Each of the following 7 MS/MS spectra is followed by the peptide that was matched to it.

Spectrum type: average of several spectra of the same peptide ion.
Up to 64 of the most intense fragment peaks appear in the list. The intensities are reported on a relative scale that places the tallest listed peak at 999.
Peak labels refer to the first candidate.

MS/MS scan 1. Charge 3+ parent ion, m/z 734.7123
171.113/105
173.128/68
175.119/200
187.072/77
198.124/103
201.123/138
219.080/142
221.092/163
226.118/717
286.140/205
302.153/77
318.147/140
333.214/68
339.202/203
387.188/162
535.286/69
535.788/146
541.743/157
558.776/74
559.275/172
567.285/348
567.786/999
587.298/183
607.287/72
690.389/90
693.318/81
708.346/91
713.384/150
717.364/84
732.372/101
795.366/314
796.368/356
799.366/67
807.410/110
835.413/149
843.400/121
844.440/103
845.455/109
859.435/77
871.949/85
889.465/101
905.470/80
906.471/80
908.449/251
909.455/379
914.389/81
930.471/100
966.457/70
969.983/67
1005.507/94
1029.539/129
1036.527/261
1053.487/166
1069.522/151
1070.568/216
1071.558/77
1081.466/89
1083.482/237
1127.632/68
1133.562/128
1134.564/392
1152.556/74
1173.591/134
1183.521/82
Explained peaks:
333.214  y3 +SVK
889.465  y8
1036.527  y9 +F
1173.591  y10 +H
587.298  y10^2
807.410  y16^2
717.364  b7
859.435  b9 +AA
930.471  b10 +A
1029.539  b11 +V
843.400  b16^2
713.384  parent-CH4SO^3
Top hit: KAM[Oxidation]IEAGAAAVHFEDQLASVK
Est. probability: 99%
Intensity explained: 15% | Protein's organism: Escherichia coli

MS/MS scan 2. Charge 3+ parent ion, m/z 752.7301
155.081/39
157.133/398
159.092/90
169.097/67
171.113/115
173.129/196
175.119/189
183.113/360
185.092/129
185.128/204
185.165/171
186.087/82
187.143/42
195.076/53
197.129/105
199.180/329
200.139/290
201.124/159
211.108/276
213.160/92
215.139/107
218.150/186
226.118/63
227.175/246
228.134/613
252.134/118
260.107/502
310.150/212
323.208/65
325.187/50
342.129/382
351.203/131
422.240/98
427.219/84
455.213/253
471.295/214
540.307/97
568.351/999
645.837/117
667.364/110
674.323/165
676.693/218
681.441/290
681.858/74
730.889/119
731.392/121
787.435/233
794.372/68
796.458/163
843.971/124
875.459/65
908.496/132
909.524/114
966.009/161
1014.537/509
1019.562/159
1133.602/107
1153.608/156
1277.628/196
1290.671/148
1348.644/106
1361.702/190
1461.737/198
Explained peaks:
218.150  y2 +AK
471.295  y5 +PGV
568.351  y6 +P
681.441  y7 +L
796.458  y8 +D
1153.608  y11 +DEL
1290.671  y12 +H
645.837  y12^2
1361.702  y13 +A
787.435  y15^2 +LV
843.971  y16^2 +I
908.496  y17^2 +E
966.009  y18^2 +D
1014.537  y19^2 +P
676.693  y19^3
674.323  b12^2
200.139  y2-H2O
211.108  b2-H2O
201.124  a2
228.134  GVA internal
252.134  PPG internal
325.187  PGVA internal
342.129  PDE internal
351.203  PPGV internal
422.240  PPGVA internal
455.213  PDEI internal
667.364  PDEILV internal
Top hit: IN[Deamidated]PDEILVAHDELDLPPGVAK
Est. probability: 99%
Intensity explained: 55% | Protein's organism: Escherichia coli

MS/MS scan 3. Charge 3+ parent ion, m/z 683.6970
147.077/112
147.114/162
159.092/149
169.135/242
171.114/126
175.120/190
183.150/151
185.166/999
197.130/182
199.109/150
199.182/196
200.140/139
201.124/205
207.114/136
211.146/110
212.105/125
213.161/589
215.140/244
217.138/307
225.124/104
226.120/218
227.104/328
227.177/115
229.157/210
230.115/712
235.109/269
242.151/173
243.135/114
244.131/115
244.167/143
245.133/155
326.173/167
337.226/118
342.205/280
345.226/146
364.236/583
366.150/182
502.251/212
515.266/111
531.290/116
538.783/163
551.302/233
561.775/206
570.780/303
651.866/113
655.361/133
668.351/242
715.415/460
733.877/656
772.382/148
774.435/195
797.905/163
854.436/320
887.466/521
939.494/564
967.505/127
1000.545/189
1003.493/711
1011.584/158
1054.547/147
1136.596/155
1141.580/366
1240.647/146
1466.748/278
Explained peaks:
147.114  y1 +K
531.290  y4 +QQQ
668.351  y5 +H
854.436  y6 +W
1054.547  y8 +SL
1141.580  y9 +S
1240.647  y10 +V
1466.748  y12 +PE
733.877  y12^2
797.905  y14^2 +GA
213.161  b2 +IV
342.205  b3 +E
185.166  a2
226.120  GAP internal
242.151  LGA internal
326.173  PEV internal
159.092  immonium W
Top hit: IVELGAPEVSSLWHQQQK
Est. probability: 99%
Intensity explained: 33% | Protein's organism: Escherichia coli

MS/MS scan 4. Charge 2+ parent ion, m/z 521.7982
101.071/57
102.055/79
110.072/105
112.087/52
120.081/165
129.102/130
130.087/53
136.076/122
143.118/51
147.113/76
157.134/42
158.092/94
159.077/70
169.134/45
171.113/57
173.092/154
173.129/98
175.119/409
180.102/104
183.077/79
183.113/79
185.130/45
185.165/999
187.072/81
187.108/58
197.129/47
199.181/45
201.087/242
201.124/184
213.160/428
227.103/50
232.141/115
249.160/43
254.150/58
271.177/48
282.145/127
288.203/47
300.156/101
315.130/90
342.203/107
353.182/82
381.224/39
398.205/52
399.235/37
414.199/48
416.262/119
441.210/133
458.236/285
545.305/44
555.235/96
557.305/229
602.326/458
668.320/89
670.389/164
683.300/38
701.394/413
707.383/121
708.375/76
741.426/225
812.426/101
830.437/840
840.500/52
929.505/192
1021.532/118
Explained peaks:
175.119  y1 +R
288.203  y2 +I
416.262  y3 +Q
545.305  y4 +E
602.326  y5 +G
701.394  y6 +V
830.437  y7 +E
929.505  y8 +V
213.160  b2 +IV
342.203  b3 +E
158.092  y1-NH3
271.177  y2-NH3
399.235  y3-NH3
812.426  y7-H2O
185.165  a2
159.077  GE-CO internal
187.072  GE internal
315.130  GEQ internal
414.199  VGEQ internal
101.071  immonium Q
102.055  immonium E
112.087  immonium R-NH3
Top hit: IVEVGEQIR
Est. probability: 99%
Intensity explained: 53% | Protein's organism: Escherichia coli

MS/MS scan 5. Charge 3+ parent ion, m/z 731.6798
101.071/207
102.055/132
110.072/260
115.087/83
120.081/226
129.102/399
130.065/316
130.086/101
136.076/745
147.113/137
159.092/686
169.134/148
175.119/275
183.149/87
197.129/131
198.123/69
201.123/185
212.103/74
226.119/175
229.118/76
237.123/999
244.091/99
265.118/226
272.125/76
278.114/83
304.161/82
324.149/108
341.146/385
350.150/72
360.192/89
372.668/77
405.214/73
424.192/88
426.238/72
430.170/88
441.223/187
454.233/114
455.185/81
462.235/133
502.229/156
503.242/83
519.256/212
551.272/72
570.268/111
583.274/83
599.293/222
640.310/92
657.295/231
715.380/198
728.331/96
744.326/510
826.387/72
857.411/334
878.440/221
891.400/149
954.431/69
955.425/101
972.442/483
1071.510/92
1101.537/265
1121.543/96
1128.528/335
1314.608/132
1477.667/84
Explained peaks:
175.119  y1 +R
304.161  y2 +E
441.223  y3 +H
570.268  y4 +E
657.295  y5 +S
744.326  y6 +S
372.668  y6^2
857.411  y7 +L
972.442  y8 +D
1071.510  y9 +V
1128.528  y10 +G
1314.608  y11 +W
1477.667  y12 +Y
405.214  b3 +KFE
424.192  y3-NH3
954.431  y8-H2O
502.229  b4-H2O
169.134  PV-CO internal
197.129  PV internal
201.123  LS internal
229.118  DL internal
272.125  GVD internal
350.150  YW internal
360.192  PVY internal
102.055  immonium E
110.072  immonium H
120.081  immonium F
136.076  immonium Y
159.092  immonium W
Top hit: KFEN[Deamidated]PVYWGVDLSSEHER
Est. probability: 99%
Intensity explained: 51% | Protein's organism: Escherichia coli

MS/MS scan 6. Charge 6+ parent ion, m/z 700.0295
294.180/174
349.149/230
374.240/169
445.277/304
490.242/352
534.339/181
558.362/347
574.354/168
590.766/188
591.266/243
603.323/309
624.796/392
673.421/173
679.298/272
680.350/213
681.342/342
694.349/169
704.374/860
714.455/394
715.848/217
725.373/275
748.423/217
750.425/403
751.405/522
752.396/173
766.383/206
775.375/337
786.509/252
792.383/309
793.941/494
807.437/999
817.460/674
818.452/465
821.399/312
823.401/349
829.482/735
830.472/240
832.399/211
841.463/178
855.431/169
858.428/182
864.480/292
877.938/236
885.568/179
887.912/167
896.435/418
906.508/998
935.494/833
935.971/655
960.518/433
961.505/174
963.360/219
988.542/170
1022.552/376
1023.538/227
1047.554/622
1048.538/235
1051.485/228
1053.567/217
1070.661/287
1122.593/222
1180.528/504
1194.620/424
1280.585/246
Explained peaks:
574.354  y5
673.421  y6 +V
786.509  y7 +L
885.568  y8 +V
1070.661  y10 +GQ
750.425  y15^2
793.941  y16^2 +S
624.796  b11^2
681.342  b12^2 +L
775.375  b14^2 +ST
832.399  b15^2 +N
896.435  b17^2 +AG
841.463  y17-H2O^2
679.298  b6-H2O
715.848  b13-H2O^2
766.383  b14-H2O^2
823.401  b15-H2O^2
887.912  b17-NH3^2
Top hit: ISEETHHALTELSTNAGYPITETLSGSGDLGQVLVDAIKK
Est. probability: 90%
Intensity explained: 23% | Protein's organism: Escherichia coli

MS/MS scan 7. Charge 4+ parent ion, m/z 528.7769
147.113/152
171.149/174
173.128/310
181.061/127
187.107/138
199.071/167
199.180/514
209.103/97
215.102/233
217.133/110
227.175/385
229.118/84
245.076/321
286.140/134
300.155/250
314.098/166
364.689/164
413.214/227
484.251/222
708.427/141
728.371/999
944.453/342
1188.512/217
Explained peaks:
147.113  y1 +K
413.214  y3 +HE
484.251  y4 +A
728.371  y6 +PF
364.689  y6^2
944.453  y8 +SE
1188.512  y10 +DE
227.175  b2 +IL
708.427  b7-H2O
199.180  a2
187.107  VD-CO internal
209.103  AH internal
215.102  VD internal
229.118  EV internal
245.076  DE internal
286.140  GEV internal
300.155  IGE internal
Top hit: ILIGEVTVVDESEPFAHEK
Est. probability: 90%
Intensity explained: 81% | Protein's organism: Escherichia coli

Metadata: The material is from Escherichia coli. For these spectra the fragmentation method was HCD.